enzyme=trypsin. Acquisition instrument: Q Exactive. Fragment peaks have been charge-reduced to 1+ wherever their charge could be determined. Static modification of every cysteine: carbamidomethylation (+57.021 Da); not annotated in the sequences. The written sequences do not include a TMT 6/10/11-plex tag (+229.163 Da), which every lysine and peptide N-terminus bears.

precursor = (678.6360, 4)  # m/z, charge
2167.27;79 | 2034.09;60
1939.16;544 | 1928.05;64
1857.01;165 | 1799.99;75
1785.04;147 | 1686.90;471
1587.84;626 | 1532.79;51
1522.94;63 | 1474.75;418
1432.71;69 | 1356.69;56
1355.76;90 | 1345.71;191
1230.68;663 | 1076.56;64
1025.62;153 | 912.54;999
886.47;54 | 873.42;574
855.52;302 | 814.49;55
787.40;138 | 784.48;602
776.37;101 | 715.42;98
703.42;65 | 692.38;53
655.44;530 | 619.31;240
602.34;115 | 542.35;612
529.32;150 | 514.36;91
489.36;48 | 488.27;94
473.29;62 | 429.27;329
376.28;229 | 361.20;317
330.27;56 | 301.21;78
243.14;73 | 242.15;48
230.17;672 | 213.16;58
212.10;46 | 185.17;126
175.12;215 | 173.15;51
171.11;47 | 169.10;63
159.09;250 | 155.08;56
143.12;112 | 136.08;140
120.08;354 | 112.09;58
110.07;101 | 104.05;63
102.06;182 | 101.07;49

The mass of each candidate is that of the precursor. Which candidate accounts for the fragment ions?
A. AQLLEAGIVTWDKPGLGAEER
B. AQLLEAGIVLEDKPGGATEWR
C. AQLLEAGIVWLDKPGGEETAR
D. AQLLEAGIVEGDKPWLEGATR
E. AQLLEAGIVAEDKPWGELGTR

B (AQLLEAGIVLEDKPGGATEWR).

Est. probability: 99%
Assigned peaks:
101.07  Imm-Q
102.06  Imm-E
112.09  Imm-R-17
143.12  GI-28 internal
155.08  PG internal
159.09  Imm-W
171.11  GI internal
175.12  y1
185.17  IV-28 internal
212.10  PGG internal
213.16  IV internal
230.17  cleaved tag
242.15  QL internal
243.14  LE internal
301.21  b1
361.20  y2
429.27  b2
473.29  DK internal
514.36  a3
542.35  b3
602.34  EDK internal
655.44  b4
715.42  LEDK internal
776.37  y7
784.48  b5
855.52  b6
873.42  y8
912.54  b7
1025.62  b8
1230.68  y9
1345.71  y10
1474.75  y11
1587.84  y12
1686.90  y13
1799.99  y14
1857.01  y15
1928.05  y16